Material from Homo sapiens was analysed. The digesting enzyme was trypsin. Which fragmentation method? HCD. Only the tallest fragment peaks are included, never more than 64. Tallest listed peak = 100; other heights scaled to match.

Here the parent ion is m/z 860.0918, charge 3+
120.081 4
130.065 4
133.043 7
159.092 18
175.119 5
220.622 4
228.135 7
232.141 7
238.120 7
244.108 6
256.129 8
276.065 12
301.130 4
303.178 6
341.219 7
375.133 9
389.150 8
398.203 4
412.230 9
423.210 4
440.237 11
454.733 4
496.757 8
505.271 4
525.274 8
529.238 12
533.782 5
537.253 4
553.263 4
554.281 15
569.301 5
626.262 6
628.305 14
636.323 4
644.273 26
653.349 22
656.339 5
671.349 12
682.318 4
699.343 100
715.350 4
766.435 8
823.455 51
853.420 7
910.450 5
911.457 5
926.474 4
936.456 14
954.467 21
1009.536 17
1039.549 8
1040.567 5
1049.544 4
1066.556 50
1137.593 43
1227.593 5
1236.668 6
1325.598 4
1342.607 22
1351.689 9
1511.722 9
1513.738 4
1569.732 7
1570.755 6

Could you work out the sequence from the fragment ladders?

Since the precursor at m/z 860.0918 has charge 3+, its neutral mass is 2577.254 Da.

Beginning at water plus a proton (19.018), read the y ions from the C-terminus:
y1 175.119: +156.101 = R
y2 232.141: +57.022 = G
y3 303.178: +71.037 = A
y4 440.237: +137.059 = H
y5 554.281: +114.044 = N
y6 653.349: +99.068 = V
y7 766.435: +113.086 = L/I
y8 823.455: +57.020 = G
y9 1009.536: +186.081 = W
y10 1066.556: +57.020 = G
y11 1137.593: +71.037 = A
y12 1236.668: +99.075 = V
y13 1351.689: +115.021 = D
y14 1511.722: +160.033 = C(+57.02)
MH+ - last y ion: 1066.54 = residues not identified by this step

b ions, from the N-terminus, starting at a proton (1.007):
b? 529.238: +528.231 = residues not identified by this step
b? 628.305: +99.067 = V
b? 699.343: +71.038 = A
b? 853.420: +154.077 = possibly G + P (order not shown)
b? 954.467: +101.047 = T
b? 1342.607: +388.140 = residues not identified by this step
b? 1569.732: +227.125 = possibly A + R, or L/I + N, or Q + V (order not shown)

b 954.467 plus y 1511.722 differs from the neutral mass plus two protons by 113.08 = L/I

These singly charged ions give only part of the sequence: <gap 528.231>VA<gap 154.077>TLC[+57.0215]DVAGWGLVNHAGR. L = Leu or Ile.

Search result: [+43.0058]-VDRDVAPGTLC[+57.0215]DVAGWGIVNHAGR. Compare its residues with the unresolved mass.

- [+43.0058]-VDRD: calculated 528.229, observed 528.231
- PG: calculated 154.074, observed 154.077
Its calculated mass is 2577.251 Da, and the precursor gives 2577.254.

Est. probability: 0.99
Ions assigned:
mz,ion
133.04,imm. C(cam)
159.09,imm. W
175.12,y1
220.62,y4 2+
228.14,int. VAG
232.14,y2
238.12,int. PGT-H2O
244.11,int. GW
256.13,int. PGT
276.07,int. C[+57.0215]D
301.13,int. GWG
303.18,y3
375.13,int. C[+57.0215]DV
389.15,int. LC[+57.0215]D
412.23,y8 2+
423.21,y4-NH3
440.24,y4
496.76,y9-NH3 2+
505.27,y9 2+
525.27,b10-H2O 2+
529.24,b4
533.78,y10 2+
537.25,y5-NH3
554.28,y5
569.30,y11 2+
628.31,b5
636.32,y6-NH3
644.27,int. PGTLC[+57.0215]D
653.35,y6
671.35,a6
682.32,b6-NH3
699.34,b6
766.44,y7
823.46,y8
853.42,b8
926.47,a9
936.46,b9-H2O
954.47,b9
1009.54,y9
1049.54,b10-H2O
1066.56,y10
1137.59,y11
1236.67,y12
1342.61,b12
1351.69,y13
1511.72,y14
1569.73,b15